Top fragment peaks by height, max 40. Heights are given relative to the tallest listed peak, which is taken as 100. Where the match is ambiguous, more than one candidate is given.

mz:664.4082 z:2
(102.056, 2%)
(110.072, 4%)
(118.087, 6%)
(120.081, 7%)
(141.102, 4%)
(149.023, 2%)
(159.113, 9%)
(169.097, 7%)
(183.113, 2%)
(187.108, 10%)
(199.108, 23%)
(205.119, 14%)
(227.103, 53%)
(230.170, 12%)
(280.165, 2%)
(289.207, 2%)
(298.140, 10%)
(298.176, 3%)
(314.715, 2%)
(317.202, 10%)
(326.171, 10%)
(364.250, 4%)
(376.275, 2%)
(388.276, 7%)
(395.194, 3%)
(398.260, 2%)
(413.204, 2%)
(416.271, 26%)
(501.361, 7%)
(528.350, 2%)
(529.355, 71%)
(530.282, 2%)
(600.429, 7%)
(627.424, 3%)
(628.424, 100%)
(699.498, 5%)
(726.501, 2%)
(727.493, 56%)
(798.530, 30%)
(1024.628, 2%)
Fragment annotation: y1 = 118.09 | y2 = 205.12 | y5 = 530.28 | b1 = 317.20 | b2 = 416.27 | b3 = 529.36 | b4 = 628.42 | b5 = 727.49 | b6 = 798.53 | b8 = 1024.63 | y2-H2O = 187.11 | b2-H2O = 398.26 | a1 = 289.21 | a2 = 388.28 | a3 = 501.36 | a4 = 600.43 | a5 = 699.50 | int AP-CO = 141.10 | int AP = 169.10 | int PE-CO = 199.11 | int PE = 227.10 | int APE = 298.14 | int PEV = 326.17 | int PEVS = 413.20 | imm E = 102.06 | whole tag = 230.17
Peptide call: (tmt)-SVLVVAPEVSV
Estimated confidence: firm, 99%
Theoretical neutral mass: 1326.7962 Da
Explained intensity: 91%
Bond coverage: 9 of 10
Organism: Mus musculus
Neutral mass: 1326.802 Da

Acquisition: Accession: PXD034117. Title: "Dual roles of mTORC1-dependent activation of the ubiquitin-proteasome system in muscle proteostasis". Sampled organism(s): Mus musculus. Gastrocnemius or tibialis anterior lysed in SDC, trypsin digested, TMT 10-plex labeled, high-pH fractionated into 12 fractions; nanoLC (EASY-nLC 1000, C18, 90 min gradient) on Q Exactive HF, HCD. Conditions of this sample: material: skeletal muscle. The enzyme used for digestion was trypsin. Data were collected on Q Exactive HF.